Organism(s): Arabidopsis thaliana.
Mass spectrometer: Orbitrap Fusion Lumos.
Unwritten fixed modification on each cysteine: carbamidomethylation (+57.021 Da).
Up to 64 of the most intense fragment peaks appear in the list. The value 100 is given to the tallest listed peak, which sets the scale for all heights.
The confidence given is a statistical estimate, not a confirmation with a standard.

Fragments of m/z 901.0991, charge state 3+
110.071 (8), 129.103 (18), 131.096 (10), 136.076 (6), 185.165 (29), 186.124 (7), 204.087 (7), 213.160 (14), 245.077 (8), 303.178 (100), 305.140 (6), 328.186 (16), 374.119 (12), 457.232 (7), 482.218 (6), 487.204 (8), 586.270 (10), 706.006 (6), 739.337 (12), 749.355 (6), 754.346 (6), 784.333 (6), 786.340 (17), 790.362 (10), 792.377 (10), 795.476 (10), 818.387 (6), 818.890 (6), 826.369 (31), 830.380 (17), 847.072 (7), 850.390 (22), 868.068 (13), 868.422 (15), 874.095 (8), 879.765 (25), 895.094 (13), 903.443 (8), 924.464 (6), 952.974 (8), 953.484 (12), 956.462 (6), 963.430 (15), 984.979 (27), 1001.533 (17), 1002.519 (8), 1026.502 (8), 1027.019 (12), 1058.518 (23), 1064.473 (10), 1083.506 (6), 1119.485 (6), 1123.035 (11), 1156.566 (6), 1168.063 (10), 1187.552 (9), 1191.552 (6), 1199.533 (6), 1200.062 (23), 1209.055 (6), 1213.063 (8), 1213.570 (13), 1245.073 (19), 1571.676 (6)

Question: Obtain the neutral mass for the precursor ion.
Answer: 2700.275 Da, obtained as 3 × (m/z − 1.00728).

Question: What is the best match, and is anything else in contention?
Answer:
* VLDEEFGIVKGTM(+15.99)TTTHSYTGDQR, 0.99

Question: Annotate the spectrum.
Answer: 303.178 is y2, 739.337 is y6, 826.369 is y7, 963.430 is y8, 482.218 is y8^2, 1064.473 is y9, 1571.676 is y14, 786.340 is y14^2, 850.390 is y15^2, 956.462 is y17^2, 984.979 is y18^2, 1058.518 is y19^2, 1123.035 is y20^2, 1187.552 is y21^2, 1245.073 is y22^2, 830.380 is y22^3, 868.068 is y23^3, 213.160 is b2, 328.186 is b3, 457.232 is b4, 586.270 is b5, 790.362 is b7, 903.443 is b8, 1002.519 is b9, 1200.062 is b22^2, 754.346 is y14-64^2, 818.387 is y15-64^2, 924.464 is y17-64^2, 952.974 is y18-64^2, 1026.502 is y19-64^2, 1213.063 is y22-64^2, 1191.552 is b22-17^2, 185.165 is a2, 879.765 is prec-64^3, 895.094 is prec-18^3, 186.124 is internal-KG, 245.077 is internal-DE, 374.119 is internal-DEE, 487.204 is internal-LDEE, 110.071 is imm. H, 136.076 is imm. Y, 818.890 is y15-64^2 isotope, 953.484 is y18-64^2 isotope, 1027.019 is y19-64^2 isotope, 1213.570 is y22-64^2 isotope